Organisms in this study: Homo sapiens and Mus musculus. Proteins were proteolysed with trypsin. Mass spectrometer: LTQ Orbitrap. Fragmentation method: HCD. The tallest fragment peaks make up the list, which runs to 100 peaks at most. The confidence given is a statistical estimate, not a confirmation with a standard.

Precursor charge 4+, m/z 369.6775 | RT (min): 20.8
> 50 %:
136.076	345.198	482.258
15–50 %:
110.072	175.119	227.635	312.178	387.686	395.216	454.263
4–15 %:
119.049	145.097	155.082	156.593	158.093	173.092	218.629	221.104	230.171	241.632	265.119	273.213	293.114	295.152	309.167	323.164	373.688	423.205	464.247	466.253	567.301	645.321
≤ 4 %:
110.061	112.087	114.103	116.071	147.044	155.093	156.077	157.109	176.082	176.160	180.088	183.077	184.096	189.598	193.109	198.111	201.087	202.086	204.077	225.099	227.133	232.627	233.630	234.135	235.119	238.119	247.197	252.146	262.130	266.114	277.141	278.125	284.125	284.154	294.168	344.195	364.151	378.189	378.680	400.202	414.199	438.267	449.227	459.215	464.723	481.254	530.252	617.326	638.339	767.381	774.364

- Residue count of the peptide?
  It contains 10 residues.

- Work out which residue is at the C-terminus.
  That is arginine (R).

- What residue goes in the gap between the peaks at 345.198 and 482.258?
  Here the gap is 137.060, a match for histidine (H) with its residue mass of 137.059.

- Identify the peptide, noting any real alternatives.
  #1 [+229.1629]-DHYEATAM[+15.9949]HR (confidence 0.99)

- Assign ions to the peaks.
  * 110.07 = imm. H
* 112.09 = imm. R-NH3
* 136.08 = imm. Y
* 145.10 = internal-AT-CO
* 155.08 = internal-AT-H2O
* 156.59 = y2++
* 157.11 = y1-H2O
* 158.09 = y1-NH3
* 173.09 = internal-AT
* 175.12 = y1
* 183.08 = internal-EA-H2O
* 201.09 = internal-EA
* 230.17 = tag ion
* 232.63 = b2-H2O++
* 241.63 = b2++
* 265.12 = internal-YE-CO
* 293.11 = internal-YE
* 294.17 = y2-H2O
* 295.15 = y2-NH3
* 312.18 = y2
* 323.16 = b3++
* 345.20 = b1
* 364.15 = internal-YEA
* 378.68 = b4-H2O++
* 387.69 = b4++
* 395.22 = y3-CH4SO
* 414.20 = b5-H2O++
* 423.21 = b5++
* 454.26 = a2
* 459.22 = y3
* 464.25 = b2-H2O
* 464.72 = b6-H2O++
* 466.25 = y4-CH4SO
* 482.26 = b2
* 530.25 = y4
* 567.30 = y5-CH4SO
* 617.33 = a3
* 638.34 = y6-CH4SO
* 645.32 = b3
* 767.38 = y7-CH4SO
* 774.36 = b4

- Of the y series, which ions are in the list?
  y1, y2, y3 and y4.